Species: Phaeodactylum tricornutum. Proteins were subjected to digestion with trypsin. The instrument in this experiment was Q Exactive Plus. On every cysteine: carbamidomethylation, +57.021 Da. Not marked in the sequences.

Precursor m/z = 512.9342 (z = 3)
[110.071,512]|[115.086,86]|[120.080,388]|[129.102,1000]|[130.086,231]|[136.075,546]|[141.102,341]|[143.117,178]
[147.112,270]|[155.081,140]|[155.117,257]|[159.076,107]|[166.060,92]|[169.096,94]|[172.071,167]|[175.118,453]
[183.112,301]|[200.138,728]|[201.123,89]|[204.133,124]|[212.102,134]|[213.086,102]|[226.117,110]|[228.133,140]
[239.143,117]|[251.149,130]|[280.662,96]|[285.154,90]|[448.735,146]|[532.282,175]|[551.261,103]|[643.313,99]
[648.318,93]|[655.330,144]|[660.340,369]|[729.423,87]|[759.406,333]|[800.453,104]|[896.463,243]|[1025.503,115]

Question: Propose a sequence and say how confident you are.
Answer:
1. NLGNLEHVQTQQR, probability 99%

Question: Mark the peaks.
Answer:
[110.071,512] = immonium H|[115.086,86] = ?|[120.080,388] = ?|[129.102,1000] = ?|[130.086,231] = ?|[136.075,546] = ?|[141.102,341] = ?|[143.117,178] = ?
[147.112,270] = ?|[155.081,140] = ?|[155.117,257] = ?|[159.076,107] = ?|[166.060,92] = ?|[169.096,94] = ?|[172.071,167] = ?|[175.118,453] = y(1)
[183.112,301] = ?|[200.138,728] = a(2)|[201.123,89] = ?|[204.133,124] = ?|[212.102,134] = ?|[213.086,102] = ?|[226.117,110] = ?|[228.133,140] = b(2)
[239.143,117] = ?|[251.149,130] = ?|[280.662,96] = ?|[285.154,90] = b(3)|[448.735,146] = y(7)++|[532.282,175] = y(4)|[551.261,103] = ?|[643.313,99] = y(5)-NH3
[648.318,93] = ?|[655.330,144] = y(11)++|[660.340,369] = y(5)|[729.423,87] = ?|[759.406,333] = y(6)|[800.453,104] = ?|[896.463,243] = y(7)|[1025.503,115] = y(8)

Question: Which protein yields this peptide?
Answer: Uncharacterized protein (PTTT1_LOCUS52108, A0A8J9XA50), residues 729 to 741.

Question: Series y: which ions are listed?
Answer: y1, y4, y5, y6, y7, y8 and y11.

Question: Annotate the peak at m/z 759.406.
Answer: m/z 759.406, ion y(6), the last 6 residues (VQTQQR), charge 1+.

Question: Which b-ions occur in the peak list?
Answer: b2 and b3.